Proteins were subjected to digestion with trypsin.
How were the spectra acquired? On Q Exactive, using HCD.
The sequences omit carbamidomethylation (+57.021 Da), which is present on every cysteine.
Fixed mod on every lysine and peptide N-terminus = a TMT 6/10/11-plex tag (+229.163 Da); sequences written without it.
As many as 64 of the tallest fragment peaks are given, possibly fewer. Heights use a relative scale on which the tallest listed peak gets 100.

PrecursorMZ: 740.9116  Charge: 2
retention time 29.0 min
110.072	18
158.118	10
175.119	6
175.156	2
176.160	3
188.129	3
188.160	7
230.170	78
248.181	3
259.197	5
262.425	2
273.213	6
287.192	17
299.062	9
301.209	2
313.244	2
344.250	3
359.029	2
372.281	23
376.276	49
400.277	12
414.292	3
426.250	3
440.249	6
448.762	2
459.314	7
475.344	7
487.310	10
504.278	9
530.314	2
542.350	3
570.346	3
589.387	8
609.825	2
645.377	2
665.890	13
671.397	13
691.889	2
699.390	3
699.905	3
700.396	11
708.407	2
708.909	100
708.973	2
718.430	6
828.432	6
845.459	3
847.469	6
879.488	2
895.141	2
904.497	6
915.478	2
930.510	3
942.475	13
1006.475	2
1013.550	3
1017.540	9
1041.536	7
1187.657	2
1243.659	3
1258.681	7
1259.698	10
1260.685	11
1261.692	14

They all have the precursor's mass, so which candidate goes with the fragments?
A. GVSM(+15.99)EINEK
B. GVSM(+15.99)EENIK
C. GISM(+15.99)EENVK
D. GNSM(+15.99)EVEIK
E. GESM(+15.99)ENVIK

Pick C, GISM(+15.99)EENVK. Matched b and y ions per candidate: 2 for A, 2 for B, 9 for C, 2 for D and 2 for E.

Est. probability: 0.99
Annotation: {"intact tag": 230.170, "a1": 259.197, "b1": 287.192, "a2": 372.281, "y1": 376.276, "b2": 400.277, "a3": 459.314, "y2": 475.344, "b3": 487.310, "b4-CH4SO": 570.346, "y3": 589.387, "b5-CH4SO": 699.390, "precursor-CH4SO^2+": 708.909, "y4": 718.430, "b6-CH4SO": 828.432, "y5": 847.469, "y6-CH4SO": 930.510, "b7-CH4SO": 942.475, "b7": 1006.475, "y7-CH4SO": 1017.540, "b8-CH4SO": 1041.536}